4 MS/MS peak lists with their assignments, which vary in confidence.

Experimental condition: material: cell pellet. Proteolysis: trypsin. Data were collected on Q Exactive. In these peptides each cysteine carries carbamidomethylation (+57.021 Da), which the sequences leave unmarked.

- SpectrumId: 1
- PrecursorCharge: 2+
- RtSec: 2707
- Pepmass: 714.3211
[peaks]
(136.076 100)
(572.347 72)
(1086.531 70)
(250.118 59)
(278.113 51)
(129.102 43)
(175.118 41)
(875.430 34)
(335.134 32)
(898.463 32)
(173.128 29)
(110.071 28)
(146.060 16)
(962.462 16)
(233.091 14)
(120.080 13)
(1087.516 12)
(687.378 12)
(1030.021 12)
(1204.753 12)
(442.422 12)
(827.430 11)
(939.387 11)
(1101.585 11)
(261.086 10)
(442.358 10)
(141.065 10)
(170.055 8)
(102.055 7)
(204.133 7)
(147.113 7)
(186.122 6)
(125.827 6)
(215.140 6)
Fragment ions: y1 175.118, y5 572.347, y6 687.378, y8 875.430, b2 278.113, b3 335.134, y11-CH4SO 1086.531, b2-NH3 261.086, a2 250.118, Imm-Y 136.076
Hits:
1. NYGM[Oxidation]AGMDGNLIR, likely
2. NYGMAGM[Oxidation]DGNLIR, long shot
The site of the modification is ambiguous.

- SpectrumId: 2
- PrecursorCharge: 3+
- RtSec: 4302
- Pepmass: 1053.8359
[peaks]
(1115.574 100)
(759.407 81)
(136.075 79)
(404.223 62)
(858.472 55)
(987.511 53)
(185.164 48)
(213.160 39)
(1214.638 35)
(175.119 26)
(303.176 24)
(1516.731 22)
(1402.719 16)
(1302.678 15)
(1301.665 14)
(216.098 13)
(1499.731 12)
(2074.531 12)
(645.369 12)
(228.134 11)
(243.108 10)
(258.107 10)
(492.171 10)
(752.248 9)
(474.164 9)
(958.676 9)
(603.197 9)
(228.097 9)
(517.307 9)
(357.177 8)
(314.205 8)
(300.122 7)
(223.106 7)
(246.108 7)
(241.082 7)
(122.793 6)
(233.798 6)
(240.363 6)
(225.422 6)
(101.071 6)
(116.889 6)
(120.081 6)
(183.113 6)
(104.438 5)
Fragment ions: y1 175.119, y2 303.176, y3 404.223, y4 517.307, y5 645.369, y6 759.407, y7 858.472, y8 987.511, y9 1115.574, y10 1214.638, y11 1301.665, y12 1402.719, b2 213.160, b3 314.205, y13-NH3 1499.731, a2 185.164, internal NT 216.098, internal TGS-H2O 228.097, internal IN 228.134, internal NQ 243.108, internal TGS 246.108, internal QE 258.107, internal VQE 357.177, Imm-Q 101.071, Imm-Y 136.075, y11 iso1 1302.678
Hits:
1. VITGSMDEMTSGASYINTSVQEVNQITQR, near certain

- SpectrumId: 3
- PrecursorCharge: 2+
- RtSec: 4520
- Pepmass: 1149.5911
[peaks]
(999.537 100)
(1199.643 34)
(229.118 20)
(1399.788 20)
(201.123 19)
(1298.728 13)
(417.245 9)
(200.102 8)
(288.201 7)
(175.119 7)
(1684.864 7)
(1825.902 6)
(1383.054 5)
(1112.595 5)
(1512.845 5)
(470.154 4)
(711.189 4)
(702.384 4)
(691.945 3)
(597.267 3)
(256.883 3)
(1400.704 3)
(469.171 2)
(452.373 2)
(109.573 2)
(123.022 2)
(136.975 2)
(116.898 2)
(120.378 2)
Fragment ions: y1 175.119, y2 288.201, y3 417.245, y6 702.384, y9 999.537, y11 1199.643, y12 1298.728, y13 1399.788, y14 1512.845, b2 229.118, a2 201.123, internal AQ 200.102
Hits:
1. DIAQGEGDLTVSLPVTGLDEIR, very likely

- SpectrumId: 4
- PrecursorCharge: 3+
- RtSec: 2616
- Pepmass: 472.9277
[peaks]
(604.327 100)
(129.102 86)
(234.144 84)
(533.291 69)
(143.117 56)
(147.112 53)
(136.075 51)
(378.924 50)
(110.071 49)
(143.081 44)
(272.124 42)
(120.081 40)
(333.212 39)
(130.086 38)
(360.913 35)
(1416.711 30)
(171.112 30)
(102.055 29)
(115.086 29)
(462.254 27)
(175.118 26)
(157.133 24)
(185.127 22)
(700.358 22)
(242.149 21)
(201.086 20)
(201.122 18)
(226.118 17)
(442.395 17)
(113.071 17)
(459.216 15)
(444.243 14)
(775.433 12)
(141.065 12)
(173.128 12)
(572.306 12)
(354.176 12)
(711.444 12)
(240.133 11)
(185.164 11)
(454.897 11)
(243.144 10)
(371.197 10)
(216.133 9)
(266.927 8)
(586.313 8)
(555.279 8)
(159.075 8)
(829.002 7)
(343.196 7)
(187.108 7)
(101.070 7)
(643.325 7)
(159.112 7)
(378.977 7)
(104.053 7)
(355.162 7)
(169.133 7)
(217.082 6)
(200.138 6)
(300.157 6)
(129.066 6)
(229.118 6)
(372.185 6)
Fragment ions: y1 147.112, y2 234.144, y3 333.212, y4 462.254, y5 533.291, y6 604.327, b2 243.144, b3 372.185, b4 459.216, b5 572.306, b7 700.358, y1-H2O 129.102, y1-NH3 130.086, y2-H2O 216.133, y4-H2O 444.243, y6-H2O 586.313, b2-NH3 226.118, b2-H2O(2+) 113.071, b3-H2O 354.176, b3-NH3 355.162, b5-NH3 555.279, internal IAG 242.149, internal AAE 272.124, Imm-E 102.055
Hits:
1. NKESIAGLAAEVSK, near certain